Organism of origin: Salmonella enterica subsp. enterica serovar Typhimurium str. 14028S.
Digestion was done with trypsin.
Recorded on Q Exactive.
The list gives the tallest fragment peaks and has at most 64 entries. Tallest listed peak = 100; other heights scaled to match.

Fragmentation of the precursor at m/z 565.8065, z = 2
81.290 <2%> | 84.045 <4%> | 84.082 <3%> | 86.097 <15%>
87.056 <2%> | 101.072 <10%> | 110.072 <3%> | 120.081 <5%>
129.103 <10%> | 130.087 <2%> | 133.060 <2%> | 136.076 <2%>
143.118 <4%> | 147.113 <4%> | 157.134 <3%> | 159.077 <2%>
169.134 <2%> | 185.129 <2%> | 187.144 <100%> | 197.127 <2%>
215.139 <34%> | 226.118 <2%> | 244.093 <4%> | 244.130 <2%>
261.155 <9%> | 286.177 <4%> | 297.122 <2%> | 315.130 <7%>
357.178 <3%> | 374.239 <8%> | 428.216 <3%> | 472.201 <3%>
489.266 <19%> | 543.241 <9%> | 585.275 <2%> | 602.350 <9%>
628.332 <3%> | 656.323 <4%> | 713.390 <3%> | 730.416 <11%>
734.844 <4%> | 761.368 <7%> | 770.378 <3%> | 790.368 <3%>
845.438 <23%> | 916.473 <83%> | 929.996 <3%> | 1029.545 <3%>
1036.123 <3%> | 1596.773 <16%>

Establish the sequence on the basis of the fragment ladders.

For precursor m/z 565.8065 and charge 2+: neutral mass 1129.598 Da.

y ions in order from the C-terminus, measured from water plus a proton (19.018):
y1 147.113: +128.095 = K
y2 261.155: +114.042 = N
y3 374.239: +113.084 = L/I
y4 489.266: +115.027 = D
y5 602.350: +113.084 = L/I
y6 730.416: +128.066 = Q
y7 845.438: +115.022 = D
y8 916.473: +71.035 = A
y9 1029.545: +113.072 = L/I
What is left from the last y ion to MH+: 101.06 = T

Series: b; read from: N-terminus; start: a proton (1.007):
b2 215.139: +214.132 = a mass that would fit L/I + T
b3 286.177: +71.038 = A

The peptide matched here is TLADQIDINK; its mass is calculated as 1129.598 Da. Note that the steps do not separate L from I.

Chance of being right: 99%
Peak identities: 187.14 -> a2, 916.47 -> y8, 215.14 -> b2, 845.44 -> y7, 489.27 -> y4, 86.10 -> L/I immonium, 730.42 -> y6, 129.10 -> y1-18, 101.07 -> Q immonium, 261.16 -> y2, 602.35 -> y5, 374.24 -> y3, 315.13 -> internal ADQ, 147.11 -> y1, 84.05 -> Q-17 immonium, 244.09 -> internal DQ, 286.18 -> b3, 84.08 -> K-17 immonium, 713.39 -> y6-17, 357.18 -> internal DQI, 1029.55 -> y9, 428.22 -> internal LADQ, 472.20 -> internal DQID, 157.13 -> internal LA-28, 185.13 -> internal LA, 244.13 -> y2-17, 197.13 -> b2-18, 87.06 -> N immonium, 130.09 -> y1-17